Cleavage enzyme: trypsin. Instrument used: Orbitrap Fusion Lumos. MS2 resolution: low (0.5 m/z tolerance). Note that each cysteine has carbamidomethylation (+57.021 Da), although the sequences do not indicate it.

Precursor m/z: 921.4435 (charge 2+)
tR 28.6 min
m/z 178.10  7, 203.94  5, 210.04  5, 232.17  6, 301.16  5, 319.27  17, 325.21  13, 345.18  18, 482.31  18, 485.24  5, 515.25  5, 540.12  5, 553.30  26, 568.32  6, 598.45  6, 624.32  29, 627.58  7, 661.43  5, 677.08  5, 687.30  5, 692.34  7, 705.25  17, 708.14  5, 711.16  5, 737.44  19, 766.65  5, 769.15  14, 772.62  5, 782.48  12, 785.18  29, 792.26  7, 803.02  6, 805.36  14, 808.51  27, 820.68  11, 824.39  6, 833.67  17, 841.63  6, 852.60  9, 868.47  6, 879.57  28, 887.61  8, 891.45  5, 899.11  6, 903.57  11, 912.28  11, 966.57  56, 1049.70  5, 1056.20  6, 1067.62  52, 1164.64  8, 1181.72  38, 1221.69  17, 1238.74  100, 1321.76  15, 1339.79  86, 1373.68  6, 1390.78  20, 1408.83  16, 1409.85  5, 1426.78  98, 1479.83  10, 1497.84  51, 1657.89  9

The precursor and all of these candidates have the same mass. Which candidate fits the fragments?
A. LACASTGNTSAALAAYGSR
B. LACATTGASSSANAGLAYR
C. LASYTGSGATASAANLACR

LACASTGNTSAALAAYGSR, listed as A.

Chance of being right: 99%
Assignments: 301.16 y3-H2O, 319.27 y3, 345.18 b3, 482.31 y4, 485.24 b5-H2O, 553.30 y5, 624.32 y6, 661.43 b7, 737.44 y7, 808.51 y8, 820.68 y17-H2O++, 879.57 y9, 912.28 precursor-H2O++, 966.57 y10, 1049.70 y11-H2O, 1067.62 y11, 1164.64 y12-NH3, 1181.72 y12, 1221.69 y13-NH3, 1238.74 y13, 1321.76 y14-H2O, 1339.79 y14, 1408.83 y15-H2O, 1409.85 y15-H2O iso1, 1426.78 y15, 1479.83 y16-H2O, 1497.84 y16, 1657.89 y17